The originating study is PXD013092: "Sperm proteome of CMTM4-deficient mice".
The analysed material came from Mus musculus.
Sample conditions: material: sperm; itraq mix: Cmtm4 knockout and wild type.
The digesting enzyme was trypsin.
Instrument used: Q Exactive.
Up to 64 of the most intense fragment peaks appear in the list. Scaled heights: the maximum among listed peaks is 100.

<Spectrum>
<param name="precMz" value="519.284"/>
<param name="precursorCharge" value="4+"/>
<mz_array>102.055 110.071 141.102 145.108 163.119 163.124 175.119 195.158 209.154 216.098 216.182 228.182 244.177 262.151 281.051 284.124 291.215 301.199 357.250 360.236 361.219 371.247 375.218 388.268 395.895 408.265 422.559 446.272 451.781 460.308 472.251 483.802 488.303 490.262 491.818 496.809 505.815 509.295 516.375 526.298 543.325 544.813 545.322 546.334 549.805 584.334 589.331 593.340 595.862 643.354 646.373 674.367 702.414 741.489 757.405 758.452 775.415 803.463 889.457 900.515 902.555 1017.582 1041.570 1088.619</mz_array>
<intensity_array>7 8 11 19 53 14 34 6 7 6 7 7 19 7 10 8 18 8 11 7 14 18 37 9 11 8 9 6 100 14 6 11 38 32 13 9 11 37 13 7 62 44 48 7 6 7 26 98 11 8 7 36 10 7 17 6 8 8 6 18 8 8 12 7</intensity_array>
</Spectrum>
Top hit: [+144.1021]-VMLGETNPADSK[+144.1021]PGTIR
Reliability: 99%
Other candidates: none close
Modified residues: an iTRAQ 4-plex tag on the N-terminus and an iTRAQ 4-plex tag on K12
Elemental formula: C83[13C]6H152N24[15N]2O28S
Share of listed intensity explained: 64%
Bond coverage: 14 of 16
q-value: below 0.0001
Precursor neutral mass: 2073.107 Da
Assigned peaks:
immonium E 102.055
tag ion 145.108
y1 175.119
internal TN 216.098
a1 216.182
b1 244.177
internal PAD 284.124
internal SK[+144.1021] 360.236
b2 375.218
y10^3+ 395.895
y6^2+ 408.265
y4 446.272
y7^2+ 451.781
a3 460.308
b3 488.303
y8^2+ 509.295
y5-NH3 526.298
y5 543.325
y9^2+ 544.813
b4 545.322
y10-H2O^2+ 584.334
y10^2+ 593.340
internal PADSK[+144.1021] 643.354
a5 646.373
b5 674.367
b6-H2O 757.405
b6 775.415
b7 889.457
y7 902.555
y8 1017.582
y9 1088.619